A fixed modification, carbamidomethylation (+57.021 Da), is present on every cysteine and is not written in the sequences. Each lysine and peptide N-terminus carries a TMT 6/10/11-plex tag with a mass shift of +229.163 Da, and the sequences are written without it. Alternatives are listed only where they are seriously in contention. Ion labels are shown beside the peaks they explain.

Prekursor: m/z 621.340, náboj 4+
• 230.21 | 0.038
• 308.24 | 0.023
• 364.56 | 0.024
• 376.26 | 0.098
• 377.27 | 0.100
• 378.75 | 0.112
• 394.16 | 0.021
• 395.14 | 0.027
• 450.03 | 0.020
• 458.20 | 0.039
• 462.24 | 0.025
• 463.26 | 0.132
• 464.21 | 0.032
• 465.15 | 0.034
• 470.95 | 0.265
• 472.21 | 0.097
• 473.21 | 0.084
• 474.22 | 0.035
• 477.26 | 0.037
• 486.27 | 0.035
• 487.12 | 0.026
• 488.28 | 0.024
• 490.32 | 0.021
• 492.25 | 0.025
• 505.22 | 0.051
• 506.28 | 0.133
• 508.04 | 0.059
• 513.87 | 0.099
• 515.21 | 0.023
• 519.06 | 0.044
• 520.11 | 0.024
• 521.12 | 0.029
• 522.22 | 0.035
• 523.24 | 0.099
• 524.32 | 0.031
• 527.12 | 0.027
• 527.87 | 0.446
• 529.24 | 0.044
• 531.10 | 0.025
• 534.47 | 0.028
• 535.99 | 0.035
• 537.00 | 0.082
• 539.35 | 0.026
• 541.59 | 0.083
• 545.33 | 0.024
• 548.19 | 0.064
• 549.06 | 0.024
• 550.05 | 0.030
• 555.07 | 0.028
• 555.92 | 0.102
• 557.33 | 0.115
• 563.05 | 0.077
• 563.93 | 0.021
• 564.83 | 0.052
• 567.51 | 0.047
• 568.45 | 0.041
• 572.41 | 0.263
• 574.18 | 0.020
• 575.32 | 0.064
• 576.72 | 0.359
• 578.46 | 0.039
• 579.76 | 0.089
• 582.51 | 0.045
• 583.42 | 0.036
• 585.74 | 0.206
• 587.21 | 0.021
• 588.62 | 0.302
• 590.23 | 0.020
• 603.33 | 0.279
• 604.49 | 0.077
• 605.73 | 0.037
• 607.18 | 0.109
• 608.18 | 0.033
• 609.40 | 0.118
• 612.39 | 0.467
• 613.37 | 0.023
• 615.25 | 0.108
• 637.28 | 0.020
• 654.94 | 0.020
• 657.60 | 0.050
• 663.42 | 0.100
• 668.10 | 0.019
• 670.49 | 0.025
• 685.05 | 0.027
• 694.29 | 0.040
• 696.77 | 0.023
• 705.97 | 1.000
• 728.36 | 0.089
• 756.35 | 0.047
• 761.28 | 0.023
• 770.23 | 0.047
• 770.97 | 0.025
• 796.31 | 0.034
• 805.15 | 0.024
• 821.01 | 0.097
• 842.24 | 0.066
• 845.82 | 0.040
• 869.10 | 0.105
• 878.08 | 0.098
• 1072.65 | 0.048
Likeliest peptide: unknown

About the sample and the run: The sample analysed here came from Homo sapiens. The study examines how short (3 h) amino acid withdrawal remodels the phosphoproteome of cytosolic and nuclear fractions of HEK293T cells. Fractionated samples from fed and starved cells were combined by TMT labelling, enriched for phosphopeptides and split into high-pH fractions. Experimental condition: strain: HEK293T; material: cells; extract: phosphopeptide enrichment (Fe-NTA); fraction: 4. The digestion used trypsin. The measurements used Orbitrap Fusion Lumos as the mass spectrometer and CID for fragmentation. Fragment masses are of low resolution, good to about 0.5 m/z.